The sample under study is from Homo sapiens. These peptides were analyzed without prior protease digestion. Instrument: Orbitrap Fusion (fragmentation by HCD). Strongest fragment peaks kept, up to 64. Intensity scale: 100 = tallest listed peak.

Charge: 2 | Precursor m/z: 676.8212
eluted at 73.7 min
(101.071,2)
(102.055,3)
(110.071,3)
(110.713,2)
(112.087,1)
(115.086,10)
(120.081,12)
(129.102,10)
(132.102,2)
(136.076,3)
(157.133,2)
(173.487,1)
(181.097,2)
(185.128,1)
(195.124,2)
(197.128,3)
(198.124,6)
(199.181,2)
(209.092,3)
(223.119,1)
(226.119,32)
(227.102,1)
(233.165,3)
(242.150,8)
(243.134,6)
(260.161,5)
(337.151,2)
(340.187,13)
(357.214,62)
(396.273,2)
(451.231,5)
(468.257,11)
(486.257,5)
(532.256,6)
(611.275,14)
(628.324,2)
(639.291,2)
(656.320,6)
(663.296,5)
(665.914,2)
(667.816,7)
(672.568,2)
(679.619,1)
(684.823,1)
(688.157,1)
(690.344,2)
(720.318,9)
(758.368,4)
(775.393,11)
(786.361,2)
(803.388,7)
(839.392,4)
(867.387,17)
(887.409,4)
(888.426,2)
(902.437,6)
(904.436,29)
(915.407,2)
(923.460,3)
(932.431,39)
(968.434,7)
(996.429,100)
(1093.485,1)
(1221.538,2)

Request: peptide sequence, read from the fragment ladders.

For the precursor at m/z 676.8212 in charge state 2+, the neutral mass is 1351.628 Da.

Series: y; read from: C-terminus; start: water plus a proton (19.018):
y1 132.102: +113.084 = L/I
y2 260.161: +128.059 = Q
y3 357.214: +97.053 = P
y4 486.257: +129.043 = E
y6 690.344: +204.087 = a gap (could be F + G, in either order)
Intact peptide (MH+) less the final y ion: 662.29 = a gap, not read here

Start at 1.007 (a proton) and follow the b series from the N-terminus:
b 532.256: +531.249 = a gap, not read here
b 663.296: +131.040 = M
b 720.318: +57.022 = G
b 867.387: +147.069 = F
b 996.429: +129.042 = E
b 1093.485: +97.056 = P
b 1221.538: +128.053 = Q
Step from the last b ion to MH+ less water: 113.09 = L/I

So far the sequence reads (531.249 Da)MGFEPQL, with masses in place of the unread parts. I and L are not distinguished.

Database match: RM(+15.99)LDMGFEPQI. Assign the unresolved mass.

531.249 Da is RM(+15.99)LD, whose residues add up to 531.248.
The peptide's calculated mass is 1351.626 Da.

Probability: 0.95
Peak identities:
101.071: Imm-Q
102.055: Imm-E
112.087: Imm-R-NH3
120.081: Imm-F
132.102: y1
198.124: PQ-CO internal
209.092: EP-H2O internal
226.119: PQ internal
227.102: EP internal
242.150: y2-H2O
243.134: y2-NH3
260.161: y2
340.187: y3-NH3
357.214: y3
468.257: b4-CH4SO
486.257: y4
532.256: b4
611.275: b10++
656.320: b6-CH4SO
663.296: b5
667.816: precursor-H2O++
690.344: y6
720.318: b6
803.388: b7-CH4SO
839.392: a7
867.387: b7
932.431: b8-CH4SO
968.434: a8
996.429: b8
1093.485: b9
1221.538: b10